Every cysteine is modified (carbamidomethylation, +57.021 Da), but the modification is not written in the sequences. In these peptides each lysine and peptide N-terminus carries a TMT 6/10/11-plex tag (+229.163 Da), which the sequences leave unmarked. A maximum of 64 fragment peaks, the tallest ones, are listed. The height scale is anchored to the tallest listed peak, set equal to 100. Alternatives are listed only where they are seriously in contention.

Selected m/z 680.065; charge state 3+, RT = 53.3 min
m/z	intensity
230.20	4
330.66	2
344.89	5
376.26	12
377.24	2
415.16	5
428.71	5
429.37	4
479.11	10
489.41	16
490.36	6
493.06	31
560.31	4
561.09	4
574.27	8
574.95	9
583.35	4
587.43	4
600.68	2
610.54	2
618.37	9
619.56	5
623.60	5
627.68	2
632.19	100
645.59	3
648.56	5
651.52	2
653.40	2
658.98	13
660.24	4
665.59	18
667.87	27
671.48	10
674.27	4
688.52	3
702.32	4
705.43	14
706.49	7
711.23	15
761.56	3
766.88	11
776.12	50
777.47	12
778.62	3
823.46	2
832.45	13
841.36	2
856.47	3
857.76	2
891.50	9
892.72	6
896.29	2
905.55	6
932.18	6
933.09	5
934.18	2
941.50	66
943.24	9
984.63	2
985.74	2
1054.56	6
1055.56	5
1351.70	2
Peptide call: KTPAQYDASELK - 99%
Modified residues: only the fixed ones
Formula: C83[13C]12H155N18[15N]3O27
Intensity explained: 50%
Cleavages seen: 10 of 11
Observed mass: 2037.173 Da
Termini: one end was not made by the enzyme
Order taken from the database: P3-A4
Peak labels: 344.89 = b2 2+; 376.26 = y1; 377.24 = y1 isotope; 489.41 = y2; 490.36 = y2 isotope; 493.06 = b5 2+; 574.27 = b6 2+; 587.43 = b1; 618.37 = y3; 632.19 = b7 2+; 667.87 = b8 2+; 671.48 = b2-NH3; 688.52 = b2; 705.43 = y4; 706.49 = y4 isotope; 711.23 = b9 2+; 766.88 = b10-NH3 2+ or b10-H2O 2+; 832.45 = b11 2+; 856.47 = b4; 891.50 = y6; 984.63 = b5; 1054.56 = y7

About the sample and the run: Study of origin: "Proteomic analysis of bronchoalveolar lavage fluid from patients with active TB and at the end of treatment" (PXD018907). Derived from Homo sapiens. Conditions of this sample: material: bronchoalveolar lavage fluid supernatant; mixed groups: active TB pretreatment and end of treatment in one TMT set; extract: albumin and IgG depleted, C18 StageTip fractionated peptides; fraction: fraction 6. Peptides were produced with trypsin as the protease. Run on Orbitrap Fusion Lumos, fragmented with CID. Expect fragment mass errors of up to 0.5 m/z.